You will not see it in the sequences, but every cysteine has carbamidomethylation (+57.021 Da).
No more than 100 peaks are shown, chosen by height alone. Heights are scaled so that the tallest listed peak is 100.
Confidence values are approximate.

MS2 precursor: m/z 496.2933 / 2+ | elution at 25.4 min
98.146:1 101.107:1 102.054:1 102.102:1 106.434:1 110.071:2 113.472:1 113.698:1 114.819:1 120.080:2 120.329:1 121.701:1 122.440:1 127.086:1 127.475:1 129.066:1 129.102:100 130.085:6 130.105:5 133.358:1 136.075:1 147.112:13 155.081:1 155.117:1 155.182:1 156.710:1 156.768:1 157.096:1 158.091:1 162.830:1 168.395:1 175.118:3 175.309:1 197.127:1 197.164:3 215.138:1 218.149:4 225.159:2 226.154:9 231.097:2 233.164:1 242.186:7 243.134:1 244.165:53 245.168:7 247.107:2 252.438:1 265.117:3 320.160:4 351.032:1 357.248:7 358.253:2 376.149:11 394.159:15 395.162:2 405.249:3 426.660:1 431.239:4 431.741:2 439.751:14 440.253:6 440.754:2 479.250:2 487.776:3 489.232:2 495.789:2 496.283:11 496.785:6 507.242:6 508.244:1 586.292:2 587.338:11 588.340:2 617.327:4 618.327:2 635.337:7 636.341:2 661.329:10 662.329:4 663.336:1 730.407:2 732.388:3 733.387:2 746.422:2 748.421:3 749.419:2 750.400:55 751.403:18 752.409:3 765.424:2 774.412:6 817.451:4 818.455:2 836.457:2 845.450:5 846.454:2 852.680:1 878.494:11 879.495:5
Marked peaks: 147.112 = y1; 244.165 = y2; 357.248 = y3; 587.338 = y5; 750.400 = y6; 878.494 = y7; 439.751 = y7++; 242.186 = b2; 405.249 = b3; 635.337 = b5; 748.421 = b6; 129.102 = y1-H2O; 130.085 = y1-NH3; 226.154 = y2-H2O; 732.388 = y6-H2O; 431.239 = y7-NH3++; 225.159 = b2-NH3; 617.327 = b5-H2O; 730.407 = b6-H2O; 487.776 = p-NH3++; 215.138 = int. EI-CO; 231.097 = int. TE; 243.134 = int. EI; 247.107 = int. YT-H2O; 265.117 = int. YT; 376.149 = int. YTE-H2O; 394.159 = int. YTE; 507.242 = int. YTEI; 101.107 = imm K; 102.054 = imm E; 136.075 = imm Y; 130.105 = y1-H2O 13C; 245.168 = y2 13C; 358.253 = y3 13C; 395.162 = int. YTE 13C; 431.741 = y7-NH3++ 13C; 440.253 = y7++ 13C; 440.754 = y7++ 13C2; 508.244 = int. YTEI 13C; 588.340 = y5 13C; 618.327 = b5-H2O 13C; 636.341 = b5 13C; 733.387 = y6-H2O 13C; 749.419 = b6 13C; 751.403 = y6 13C; 752.409 = y6 13C2; 879.495 = y7 13C
Putative IDs:
1) IKYTEIPK (prob. 0.99)
Chemical formula: C47H78N10O13; Error: -3.0 ppm; Explained intensity: 79%; Cleavages seen: 6 of 7; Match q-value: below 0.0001; Protein match: Phenylalanine--tRNA ligase beta subunit (pheT, A5FFM8); Position in protein: 707-714; Species: Flavobacterium johnsoniae; Measured neutral mass: 990.572 Da

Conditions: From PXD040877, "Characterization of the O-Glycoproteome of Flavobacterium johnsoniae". Sample species: Flavobacterium johnsoniae UW101. Experimental condition: strain: UW101; extract: SDS-PAGE gel bands, trypsin digest. Protein cleavage by trypsin. Instrument: Orbitrap Fusion Lumos.